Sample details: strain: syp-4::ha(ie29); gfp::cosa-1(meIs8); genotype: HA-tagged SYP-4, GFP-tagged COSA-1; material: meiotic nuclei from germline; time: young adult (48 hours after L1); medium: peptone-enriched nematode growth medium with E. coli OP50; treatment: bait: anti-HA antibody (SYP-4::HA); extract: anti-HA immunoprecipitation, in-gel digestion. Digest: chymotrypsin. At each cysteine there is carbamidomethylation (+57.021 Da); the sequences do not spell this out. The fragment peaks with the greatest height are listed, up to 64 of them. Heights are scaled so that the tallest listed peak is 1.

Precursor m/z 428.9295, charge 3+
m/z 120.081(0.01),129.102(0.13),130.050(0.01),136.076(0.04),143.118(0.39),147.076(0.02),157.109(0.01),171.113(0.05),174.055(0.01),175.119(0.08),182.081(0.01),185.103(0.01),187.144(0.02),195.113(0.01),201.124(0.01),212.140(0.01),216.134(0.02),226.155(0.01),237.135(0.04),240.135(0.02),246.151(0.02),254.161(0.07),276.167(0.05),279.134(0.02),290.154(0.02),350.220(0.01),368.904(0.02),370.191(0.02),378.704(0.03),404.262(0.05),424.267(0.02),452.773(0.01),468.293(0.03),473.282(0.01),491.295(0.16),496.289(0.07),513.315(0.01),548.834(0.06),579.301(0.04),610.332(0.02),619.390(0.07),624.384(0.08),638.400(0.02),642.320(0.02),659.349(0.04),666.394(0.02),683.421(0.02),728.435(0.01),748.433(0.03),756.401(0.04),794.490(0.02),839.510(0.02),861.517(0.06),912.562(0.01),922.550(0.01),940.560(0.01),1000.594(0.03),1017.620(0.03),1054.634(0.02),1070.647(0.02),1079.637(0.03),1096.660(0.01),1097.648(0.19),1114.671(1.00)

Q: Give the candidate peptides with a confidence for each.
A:
* GLPRIEKSKTR, high, 99%

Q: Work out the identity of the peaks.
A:
- 143.12: a2
- 157.11: y1-18
- 171.11: b2
- 175.12: y1
- 216.13: int. KS
- 246.15: y4^2
- 254.16: int. PR
- 276.17: y2
- 404.26: y3
- 424.27: b4
- 473.28: y4-18
- 491.30: y4
- 496.29: int. PRIE
- 548.83: y9-18^2
- 619.39: y5
- 624.38: int. PRIEK
- 638.40: a6
- 666.39: b6
- 748.43: y6
- 794.49: b7
- 861.52: y7
- 1000.59: y8-17
- 1017.62: y8
- 1096.66: y9-18
- 1097.65: y9-17
- 1114.67: y9